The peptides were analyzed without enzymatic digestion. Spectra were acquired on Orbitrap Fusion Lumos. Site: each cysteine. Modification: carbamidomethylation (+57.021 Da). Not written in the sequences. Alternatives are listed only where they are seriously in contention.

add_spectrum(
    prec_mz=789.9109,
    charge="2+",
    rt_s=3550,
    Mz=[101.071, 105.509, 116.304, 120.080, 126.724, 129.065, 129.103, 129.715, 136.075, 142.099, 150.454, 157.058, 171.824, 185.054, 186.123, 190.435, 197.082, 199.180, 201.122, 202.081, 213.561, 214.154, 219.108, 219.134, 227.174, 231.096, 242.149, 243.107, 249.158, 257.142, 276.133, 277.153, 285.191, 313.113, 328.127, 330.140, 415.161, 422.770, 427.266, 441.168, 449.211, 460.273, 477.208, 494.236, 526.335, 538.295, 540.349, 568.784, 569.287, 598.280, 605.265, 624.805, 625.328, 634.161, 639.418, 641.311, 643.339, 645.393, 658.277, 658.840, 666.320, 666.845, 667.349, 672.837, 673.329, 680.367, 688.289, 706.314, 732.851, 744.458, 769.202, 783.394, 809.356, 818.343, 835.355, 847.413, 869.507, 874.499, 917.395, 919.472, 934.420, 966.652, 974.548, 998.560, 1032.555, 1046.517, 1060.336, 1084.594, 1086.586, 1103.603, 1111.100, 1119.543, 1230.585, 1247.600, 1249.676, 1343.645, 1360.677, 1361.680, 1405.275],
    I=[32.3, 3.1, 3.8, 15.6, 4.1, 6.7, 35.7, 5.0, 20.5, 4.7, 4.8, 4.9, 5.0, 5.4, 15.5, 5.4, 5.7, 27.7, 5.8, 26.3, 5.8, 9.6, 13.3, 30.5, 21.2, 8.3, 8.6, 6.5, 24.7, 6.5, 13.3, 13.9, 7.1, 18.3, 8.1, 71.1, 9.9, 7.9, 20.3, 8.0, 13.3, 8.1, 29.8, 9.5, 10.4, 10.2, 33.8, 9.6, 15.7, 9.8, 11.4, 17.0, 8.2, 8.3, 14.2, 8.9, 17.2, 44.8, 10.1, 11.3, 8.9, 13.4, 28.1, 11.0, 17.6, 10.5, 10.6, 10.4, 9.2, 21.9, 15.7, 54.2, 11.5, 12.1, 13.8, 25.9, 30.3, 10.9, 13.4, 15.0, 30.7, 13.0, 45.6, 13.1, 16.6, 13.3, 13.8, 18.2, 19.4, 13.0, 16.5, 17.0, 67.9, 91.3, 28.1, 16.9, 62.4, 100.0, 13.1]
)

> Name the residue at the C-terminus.
Serine, symbol S.

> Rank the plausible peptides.
SNQFQTEVGKQLIS (99%)

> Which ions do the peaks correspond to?
imm. Q 101.071
imm. F 120.080
b2-NH3 185.054
internal GK 186.123
internal LI-CO 199.180
y2-H2O 201.122
b2 202.081
internal QL-CO 214.154
y2 219.134
internal LI 227.174
internal TE 231.096
internal QL 242.149
internal NQ 243.107
internal QF 276.133
internal VGK 285.191
b3-NH3 313.113
b3 330.140
internal GKQL 427.266
a4 449.211
y4 460.273
b4 477.208
b5 605.265
y6 645.393
y12-H2O++ 680.367
b6 706.314
y7 744.458
b7 835.355
b8-NH3 917.395
b8 934.420
y9 974.548
y10-H2O 1084.594
b10 1119.543
b11 1247.600
y11 1249.676
b12-NH3 1343.645
b12 1360.677
b12 13C 1361.680

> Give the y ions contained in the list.
y2, y4, y6, y7, y9 and y11.

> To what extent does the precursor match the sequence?
Since the calculated m/z is 789.9097, the error works out to +1.5 ppm.

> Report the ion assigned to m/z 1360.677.
That peak, m/z 1360.677, is b12: the first 12 residues (SNQFQTEVGKQL), charge 1+.

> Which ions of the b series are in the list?
b2, b3, b4, b5, b6, b7, b8, b10, b11 and b12.